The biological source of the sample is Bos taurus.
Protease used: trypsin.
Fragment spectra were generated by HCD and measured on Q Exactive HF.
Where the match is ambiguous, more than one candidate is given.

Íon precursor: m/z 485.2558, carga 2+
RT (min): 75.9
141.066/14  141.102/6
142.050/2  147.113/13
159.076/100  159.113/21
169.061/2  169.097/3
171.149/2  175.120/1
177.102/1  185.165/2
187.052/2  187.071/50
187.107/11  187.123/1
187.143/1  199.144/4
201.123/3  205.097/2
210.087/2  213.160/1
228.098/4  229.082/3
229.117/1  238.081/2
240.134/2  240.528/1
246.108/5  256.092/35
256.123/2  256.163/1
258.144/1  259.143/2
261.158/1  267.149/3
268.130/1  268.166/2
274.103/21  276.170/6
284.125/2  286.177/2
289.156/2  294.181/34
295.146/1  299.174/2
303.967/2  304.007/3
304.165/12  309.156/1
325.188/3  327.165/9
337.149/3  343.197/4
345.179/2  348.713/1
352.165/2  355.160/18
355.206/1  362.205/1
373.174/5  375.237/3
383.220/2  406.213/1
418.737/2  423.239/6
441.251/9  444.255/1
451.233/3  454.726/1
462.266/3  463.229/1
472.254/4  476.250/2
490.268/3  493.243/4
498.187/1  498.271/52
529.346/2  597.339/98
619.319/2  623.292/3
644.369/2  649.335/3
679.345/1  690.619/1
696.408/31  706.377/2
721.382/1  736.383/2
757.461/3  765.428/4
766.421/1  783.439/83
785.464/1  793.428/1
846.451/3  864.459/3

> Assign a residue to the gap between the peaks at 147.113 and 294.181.
Gap: 147.068 | Match: phenylalanine (F) | Residue mass: 147.068

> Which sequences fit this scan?
DASVVGFFK
Probability correct: 0.99
Other contenders: -

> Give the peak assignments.
147.113 = y1 +K, 294.181 = y2 +F, 441.251 = y3 +F, 498.271 = y4 +G, 597.339 = y5 +V, 299.174 = y5(2+), 696.408 = y6 +V, 783.439 = y7 +S, 187.071 = b2 +DA, 274.103 = b3 +S, 373.174 = b4 +V, 276.170 = y2-H2O, 423.239 = y3-H2O, 765.428 = y7-H2O, 383.220 = y7-H2O(2+), 418.737 = y8-H2O(2+), 169.061 = b2-H2O, 256.092 = b3-H2O, 355.160 = b4-H2O, 159.076 = a2, 246.108 = a3, 345.179 = a4, 476.250 = precursor-H2O(2+), 159.113 = int(SV-CO), 169.097 = int(SV-H2O), 171.149 = int(VV-CO), 177.102 = int(GF-CO), 187.107 = int(SV), 199.144 = int(VV), 205.097 = int(GF), 240.134 = int(ASV-H2O), 256.163 = int(VVG), 258.144 = int(ASV), 267.149 = int(FF-CO), 268.166 = int(SVV-H2O), 286.177 = int(SVV), 295.146 = int(FF), 304.165 = int(VGF), 343.197 = int(SVVG), 352.165 = int(GFF), 451.233 = int(VGFF)

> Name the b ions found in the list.
b2, b3 and b4.

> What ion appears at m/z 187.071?
m/z 187.071 is labelled b2, which refers to the first 2 residues (DA), charge 1+.